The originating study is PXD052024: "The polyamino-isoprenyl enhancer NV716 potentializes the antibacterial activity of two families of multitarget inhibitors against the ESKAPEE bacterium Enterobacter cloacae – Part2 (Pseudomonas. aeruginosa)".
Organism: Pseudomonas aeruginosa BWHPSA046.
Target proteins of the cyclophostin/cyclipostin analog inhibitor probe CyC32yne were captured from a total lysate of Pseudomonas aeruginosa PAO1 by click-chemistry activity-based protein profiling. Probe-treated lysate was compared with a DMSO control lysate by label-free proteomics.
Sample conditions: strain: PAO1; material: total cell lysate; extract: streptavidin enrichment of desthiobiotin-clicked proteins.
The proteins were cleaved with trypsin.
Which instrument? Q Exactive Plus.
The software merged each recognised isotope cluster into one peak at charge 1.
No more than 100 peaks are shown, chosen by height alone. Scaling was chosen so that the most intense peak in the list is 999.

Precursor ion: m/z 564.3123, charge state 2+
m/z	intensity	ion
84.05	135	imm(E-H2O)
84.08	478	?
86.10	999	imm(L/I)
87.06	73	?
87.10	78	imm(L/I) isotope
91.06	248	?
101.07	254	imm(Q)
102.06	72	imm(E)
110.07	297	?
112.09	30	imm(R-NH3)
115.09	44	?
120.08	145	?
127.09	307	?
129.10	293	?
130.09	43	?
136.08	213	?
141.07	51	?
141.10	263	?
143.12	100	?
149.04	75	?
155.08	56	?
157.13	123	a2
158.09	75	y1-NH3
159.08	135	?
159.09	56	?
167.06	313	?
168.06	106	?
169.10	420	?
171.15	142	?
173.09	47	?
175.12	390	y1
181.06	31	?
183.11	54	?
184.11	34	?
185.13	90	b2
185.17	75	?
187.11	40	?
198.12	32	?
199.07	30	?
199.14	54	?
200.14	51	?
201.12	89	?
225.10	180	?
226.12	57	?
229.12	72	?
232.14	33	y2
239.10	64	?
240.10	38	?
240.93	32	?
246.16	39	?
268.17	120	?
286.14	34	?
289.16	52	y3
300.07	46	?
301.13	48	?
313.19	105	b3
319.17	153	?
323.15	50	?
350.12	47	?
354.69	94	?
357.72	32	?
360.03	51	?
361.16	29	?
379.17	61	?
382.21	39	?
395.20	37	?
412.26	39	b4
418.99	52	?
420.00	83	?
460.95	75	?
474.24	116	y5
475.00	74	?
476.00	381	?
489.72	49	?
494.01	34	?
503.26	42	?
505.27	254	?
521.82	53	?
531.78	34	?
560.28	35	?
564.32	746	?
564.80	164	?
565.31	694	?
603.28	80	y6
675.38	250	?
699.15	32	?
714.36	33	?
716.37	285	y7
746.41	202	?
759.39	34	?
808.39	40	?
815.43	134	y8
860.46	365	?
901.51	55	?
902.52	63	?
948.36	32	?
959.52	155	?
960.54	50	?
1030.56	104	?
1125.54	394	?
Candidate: LAQVLEGQGGR (confidence 0.99)
Mods: none; Error: +0.5 ppm; Backbone bonds with an ion: 8 of 10; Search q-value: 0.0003; Residues whose order the peaks leave open: L1-A2, G7-Q8